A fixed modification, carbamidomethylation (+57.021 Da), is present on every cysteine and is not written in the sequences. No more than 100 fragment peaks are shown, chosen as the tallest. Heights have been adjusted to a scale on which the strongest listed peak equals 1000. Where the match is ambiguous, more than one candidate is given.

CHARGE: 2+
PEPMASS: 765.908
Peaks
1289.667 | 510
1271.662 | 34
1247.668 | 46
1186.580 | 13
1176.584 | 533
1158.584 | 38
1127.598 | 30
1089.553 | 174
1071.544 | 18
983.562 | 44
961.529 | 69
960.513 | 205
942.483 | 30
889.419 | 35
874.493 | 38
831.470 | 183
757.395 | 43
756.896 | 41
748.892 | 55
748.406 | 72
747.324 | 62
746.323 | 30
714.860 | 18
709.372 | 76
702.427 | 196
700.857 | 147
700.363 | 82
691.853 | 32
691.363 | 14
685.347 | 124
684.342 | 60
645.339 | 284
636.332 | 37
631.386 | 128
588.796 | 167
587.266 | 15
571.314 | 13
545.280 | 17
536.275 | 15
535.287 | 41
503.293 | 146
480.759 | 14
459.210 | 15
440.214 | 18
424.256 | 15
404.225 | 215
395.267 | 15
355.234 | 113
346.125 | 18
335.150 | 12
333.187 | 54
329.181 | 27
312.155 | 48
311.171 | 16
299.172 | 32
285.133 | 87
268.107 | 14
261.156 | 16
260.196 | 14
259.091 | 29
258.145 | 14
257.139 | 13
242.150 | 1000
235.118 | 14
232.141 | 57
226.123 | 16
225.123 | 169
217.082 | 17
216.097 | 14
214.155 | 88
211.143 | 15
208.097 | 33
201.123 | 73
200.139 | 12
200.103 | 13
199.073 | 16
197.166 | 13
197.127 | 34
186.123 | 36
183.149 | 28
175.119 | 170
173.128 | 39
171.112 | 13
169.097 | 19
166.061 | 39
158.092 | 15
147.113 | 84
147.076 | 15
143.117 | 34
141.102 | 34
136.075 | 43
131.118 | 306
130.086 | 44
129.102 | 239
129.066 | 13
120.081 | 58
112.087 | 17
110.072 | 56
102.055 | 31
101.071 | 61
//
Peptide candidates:
- LQLSEEEAKVATGR (near certain, 99%)
Modified residues: none
Calculated monoisotopic mass: 1529.8049 Da
Bond coverage: 13 of 13
Species: Mus musculus
Observed mass: 1529.801 Da
Order not fixed by the main ion series: none
Fragment matches:
  242.150 b2
  1176.584 y11
  1289.667 y12
  645.339 y12++
  404.225 y4
  960.513 y9
  702.427 y7
  831.470 y8
  1089.553 y10
  175.119 y1
  225.123 b2-NH3
  588.796 y11++
  700.857 y13-NH3++
  503.293 y5
  631.386 y6
  355.234 b3
  214.155 a2
  709.372 y13++
  201.123 internal LS
  101.071 imm Q
  232.141 y2
  333.187 y3
  757.395 precursor-NH3++
  173.128 internal LS-CO
  1158.584 y11-H2O
  636.332 y12-H2O++
  1271.662 y12-H2O
  143.117 internal VA-CO
  102.055 imm E
  1127.598 b10
  259.091 internal EE
  329.181 internal QLS
  346.125 internal SEE
  1071.544 y10-H2O
  217.082 internal SE
  545.280 y10++
  112.087 imm R-NH3
  311.171 internal QLS-H2O
  199.073 internal SE-H2O
  158.092 y1-NH3
  424.256 b4-H2O
  459.210 internal LSEE
  536.275 y10-H2O++
  480.759 y9++
  571.314 b5
  171.112 internal VA
  200.139 internal AK

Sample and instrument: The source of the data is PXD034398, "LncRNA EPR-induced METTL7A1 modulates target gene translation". Taxon: Mus musculus. Digestion protease: trypsin. Measured on Q Exactive.